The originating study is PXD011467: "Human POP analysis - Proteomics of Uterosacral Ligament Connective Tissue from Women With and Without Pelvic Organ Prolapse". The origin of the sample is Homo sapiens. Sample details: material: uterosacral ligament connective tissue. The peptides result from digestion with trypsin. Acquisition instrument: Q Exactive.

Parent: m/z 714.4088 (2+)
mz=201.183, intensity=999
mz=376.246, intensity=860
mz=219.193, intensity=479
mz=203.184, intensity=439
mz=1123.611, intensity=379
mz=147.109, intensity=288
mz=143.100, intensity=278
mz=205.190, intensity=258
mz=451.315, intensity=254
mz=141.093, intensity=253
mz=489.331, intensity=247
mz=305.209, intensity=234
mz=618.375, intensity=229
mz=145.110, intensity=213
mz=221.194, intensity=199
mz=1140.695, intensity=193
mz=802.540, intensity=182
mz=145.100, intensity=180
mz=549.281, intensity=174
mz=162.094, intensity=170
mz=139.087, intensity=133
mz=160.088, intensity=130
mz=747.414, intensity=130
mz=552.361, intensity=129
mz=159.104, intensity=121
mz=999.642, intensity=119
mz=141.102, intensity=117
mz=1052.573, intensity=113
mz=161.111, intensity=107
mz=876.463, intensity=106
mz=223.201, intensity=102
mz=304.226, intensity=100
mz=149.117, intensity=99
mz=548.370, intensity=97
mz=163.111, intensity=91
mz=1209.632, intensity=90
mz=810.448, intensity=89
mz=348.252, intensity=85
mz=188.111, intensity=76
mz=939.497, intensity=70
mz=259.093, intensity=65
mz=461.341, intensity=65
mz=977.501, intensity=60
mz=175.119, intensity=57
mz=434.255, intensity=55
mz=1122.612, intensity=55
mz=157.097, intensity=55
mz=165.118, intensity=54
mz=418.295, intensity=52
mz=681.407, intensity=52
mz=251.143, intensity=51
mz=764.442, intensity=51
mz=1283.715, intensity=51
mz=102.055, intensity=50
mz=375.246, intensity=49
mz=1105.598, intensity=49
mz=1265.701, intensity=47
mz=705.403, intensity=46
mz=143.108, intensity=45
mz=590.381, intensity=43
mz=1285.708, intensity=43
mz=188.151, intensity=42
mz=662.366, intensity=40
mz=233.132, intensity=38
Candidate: (itraq8)-ALEEETK(itraq8) (high, 99%)
Molecular formula: C48[13C]14H106N14[15N]2O21; Theoretical neutral mass: 1426.8129 Da; Precursor mass error: -6.9 ppm; Explained intensity: 29%; Bonds covered: 6 of 6; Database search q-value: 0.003; Species: Homo sapiens
Fragment assignments: 376.246 b1; 451.315 y1; 489.331 b2; 305.209 intact tag; 618.375 b3; 747.414 b4; 552.361 y2; 1052.573 y6; 876.463 b5; 810.448 y4; 348.252 a1; 939.497 y5; 461.341 a2; 977.501 b6; 681.407 y3; 102.055 E immonium; 705.403 precursor-18^2+; 590.381 a3